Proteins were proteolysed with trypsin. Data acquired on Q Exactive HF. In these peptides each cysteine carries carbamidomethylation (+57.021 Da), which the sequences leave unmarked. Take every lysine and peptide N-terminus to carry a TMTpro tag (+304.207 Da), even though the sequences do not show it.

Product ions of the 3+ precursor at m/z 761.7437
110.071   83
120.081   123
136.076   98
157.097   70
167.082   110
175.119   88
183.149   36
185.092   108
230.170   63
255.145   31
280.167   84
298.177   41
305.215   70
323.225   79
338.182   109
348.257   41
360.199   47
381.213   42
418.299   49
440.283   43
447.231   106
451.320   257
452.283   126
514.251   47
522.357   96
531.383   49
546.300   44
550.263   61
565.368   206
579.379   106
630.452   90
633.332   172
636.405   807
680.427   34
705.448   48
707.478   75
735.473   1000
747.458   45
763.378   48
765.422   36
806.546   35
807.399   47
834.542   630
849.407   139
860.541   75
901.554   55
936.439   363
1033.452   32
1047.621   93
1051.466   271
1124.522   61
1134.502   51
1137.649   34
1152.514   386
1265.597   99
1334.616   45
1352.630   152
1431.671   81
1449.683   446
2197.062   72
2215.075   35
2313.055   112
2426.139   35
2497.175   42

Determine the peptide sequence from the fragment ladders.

Neutral precursor mass: 2282.209 Da, from m/z 761.7437 at charge 3+.

y series (read from the C-terminus; start 19.018, water plus a proton):
y1 175.119: +156.101 = R
y3 360.199: +185.080 = maybe A + N, or G + Q; order not shown
y4 447.231: +87.032 = S
y5 546.300: +99.069 = V
y6 633.332: +87.032 = S
y8 849.407: +216.075 = maybe D + T, or E + S; order not shown
y9 936.439: +87.032 = S
y10 1051.466: +115.027 = D
y11 1152.514: +101.048 = T
y12 1265.597: +113.083 = L/I
y13 1352.630: +87.033 = S
y14 1449.683: +97.053 = P
Subtract the last y ion from the whole peptide (MH+): 833.53 = a gap (residues unknown)

b ladder from the N-terminus, baseline proton = 1.007:
b1 452.283: +451.276 = F with the terminal +304.21
b2 565.368: +113.085 = L/I
b3 636.405: +71.037 = A
b4 735.473: +99.068 = V
b5 834.542: +99.069 = V

Reading, N- to C-terminus: FLAVVPSLTDS<gap 216.075>SVS<gap 185.080>R (unresolved stretches are given as masses). L stands for leucine or isoleucine, which have the same mass.

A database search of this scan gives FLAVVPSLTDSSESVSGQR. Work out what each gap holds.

The gap of 216.075 is SE, calculated 216.075.
The gap of 185.080 is GQ, calculated 185.080.
The whole peptide comes to 2282.208 Da, against 2282.209 measured.

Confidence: almost certain, 99%
Assignments: y1 at 175.119, y3 at 360.199, y4 at 447.231, y5 at 546.300, y6 at 633.332, y8 at 849.407, y9 at 936.439, y10 at 1051.466, y11 at 1152.514, y12 at 1265.597, y13 at 1352.630, y14 at 1449.683, b1 at 452.283, b2 at 565.368, b3 at 636.405, b4 at 735.473, b5 at 834.542, y10-H2O at 1033.452, y11-H2O at 1134.502, y13-H2O at 1334.616, y14-H2O at 1431.671, a4 at 707.478, a5 at 806.546, internal-PS-CO at 157.097, internal-PS-H2O at 167.082, internal-PS at 185.092, internal-PSL-H2O at 280.167, internal-PSL at 298.177, internal-PSLTD at 514.251, imm(F) at 120.081, cleaved tag at 305.215